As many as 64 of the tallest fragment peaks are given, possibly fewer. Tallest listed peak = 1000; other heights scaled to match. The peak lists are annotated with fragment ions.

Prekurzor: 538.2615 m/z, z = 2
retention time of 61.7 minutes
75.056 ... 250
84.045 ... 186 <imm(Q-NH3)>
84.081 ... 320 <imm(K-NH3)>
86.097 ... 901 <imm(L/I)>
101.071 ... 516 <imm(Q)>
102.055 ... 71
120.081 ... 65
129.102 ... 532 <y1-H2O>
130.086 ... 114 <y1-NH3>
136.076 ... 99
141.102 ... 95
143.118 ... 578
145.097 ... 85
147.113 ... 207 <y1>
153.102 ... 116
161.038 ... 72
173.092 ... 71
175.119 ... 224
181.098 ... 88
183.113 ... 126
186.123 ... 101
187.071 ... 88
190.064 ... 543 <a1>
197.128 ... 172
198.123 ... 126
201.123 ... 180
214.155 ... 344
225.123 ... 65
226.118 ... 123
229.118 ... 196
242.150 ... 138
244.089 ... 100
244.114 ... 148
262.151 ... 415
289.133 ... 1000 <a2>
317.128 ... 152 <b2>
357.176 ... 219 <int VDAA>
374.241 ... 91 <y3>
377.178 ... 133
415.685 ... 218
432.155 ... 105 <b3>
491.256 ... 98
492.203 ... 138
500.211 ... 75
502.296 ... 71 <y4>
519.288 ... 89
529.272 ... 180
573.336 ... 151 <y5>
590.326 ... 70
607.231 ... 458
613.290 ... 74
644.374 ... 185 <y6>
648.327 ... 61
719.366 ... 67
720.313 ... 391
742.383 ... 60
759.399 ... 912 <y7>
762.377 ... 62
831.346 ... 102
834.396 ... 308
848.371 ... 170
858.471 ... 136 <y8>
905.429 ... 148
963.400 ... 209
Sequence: [+57.0215]-C[+57.0215]VDAAQNIK [moderate]

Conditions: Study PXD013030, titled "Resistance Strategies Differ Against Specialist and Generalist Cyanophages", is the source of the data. The proteins underwent trypsin digestion. Run on Q Exactive, fragmented with HCD.